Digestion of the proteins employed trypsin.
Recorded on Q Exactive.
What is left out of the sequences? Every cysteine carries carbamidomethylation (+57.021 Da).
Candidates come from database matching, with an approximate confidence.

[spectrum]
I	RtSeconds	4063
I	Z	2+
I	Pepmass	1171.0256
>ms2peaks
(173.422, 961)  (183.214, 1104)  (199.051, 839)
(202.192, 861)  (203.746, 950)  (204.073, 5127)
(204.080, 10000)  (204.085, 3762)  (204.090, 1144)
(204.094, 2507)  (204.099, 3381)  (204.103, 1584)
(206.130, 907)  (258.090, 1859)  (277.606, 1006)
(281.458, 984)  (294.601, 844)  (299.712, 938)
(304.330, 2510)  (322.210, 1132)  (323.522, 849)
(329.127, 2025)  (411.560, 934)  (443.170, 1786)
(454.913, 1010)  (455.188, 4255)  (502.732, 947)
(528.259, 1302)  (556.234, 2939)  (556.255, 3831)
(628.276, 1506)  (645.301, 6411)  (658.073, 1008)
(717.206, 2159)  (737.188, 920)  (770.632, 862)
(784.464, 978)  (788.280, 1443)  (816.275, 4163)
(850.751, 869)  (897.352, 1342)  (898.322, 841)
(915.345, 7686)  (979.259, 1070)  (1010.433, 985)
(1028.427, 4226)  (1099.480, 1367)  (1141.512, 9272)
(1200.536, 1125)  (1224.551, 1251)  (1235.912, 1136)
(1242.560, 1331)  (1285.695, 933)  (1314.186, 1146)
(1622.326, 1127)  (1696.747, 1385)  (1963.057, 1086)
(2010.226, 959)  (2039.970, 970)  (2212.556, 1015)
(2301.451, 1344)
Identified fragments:
645.301  y(6)
1099.480  y(10)
1200.536  y(11) +T
717.206  b(6)
816.275  b(7) +V
915.345  b(8) +V
1028.427  b(9) +L
1141.512  b(10) +I
1242.560  b(11) +T
1696.747  b(15)
628.276  y(6)-NH3
1224.551  b(11)-H2O
788.280  a(7)
329.127  internal PCA
443.170  internal PCAN
455.188  internal PNQD
556.255  internal PCANL
ID: CCDGSHVVLITPNQDPCANLA
Match confidence: good, 90%
PTMs: only the fixed ones
Chemical formula: C95H153N29O34S3
Precursor error: +3.0 ppm
Cleavages seen: 7 of 20
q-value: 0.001
Residues whose order the peaks leave open: C1-H6, P12-D15, P16-A21